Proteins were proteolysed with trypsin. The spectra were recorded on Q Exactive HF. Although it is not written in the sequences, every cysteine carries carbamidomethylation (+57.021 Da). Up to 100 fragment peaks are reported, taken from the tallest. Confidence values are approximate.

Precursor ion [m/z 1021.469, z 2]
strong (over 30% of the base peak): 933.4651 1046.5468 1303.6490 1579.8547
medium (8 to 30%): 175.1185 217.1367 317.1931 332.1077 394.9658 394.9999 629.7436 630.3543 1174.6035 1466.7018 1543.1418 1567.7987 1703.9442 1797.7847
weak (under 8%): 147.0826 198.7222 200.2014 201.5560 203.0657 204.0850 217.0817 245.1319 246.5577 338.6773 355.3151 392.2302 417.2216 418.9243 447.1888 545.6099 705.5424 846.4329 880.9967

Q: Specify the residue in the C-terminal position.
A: Arginine (R)

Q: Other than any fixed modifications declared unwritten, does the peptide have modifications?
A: Negative.

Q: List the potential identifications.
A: MISDEYEQLSSEALEAAR
Match confidence: almost certain, 99%
Other contenders: none in contention

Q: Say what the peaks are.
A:
175.1185	y1
203.0657	internal SD
217.0817	internal SE
217.1367	a2
245.1319	b2
317.1931	y3
332.1077	internal SDE
447.1888	b4
630.3543	y6
846.4329	y8
933.4651	y9
1046.5468	y10
1174.6035	y11
1303.6490	y12
1466.7018	y13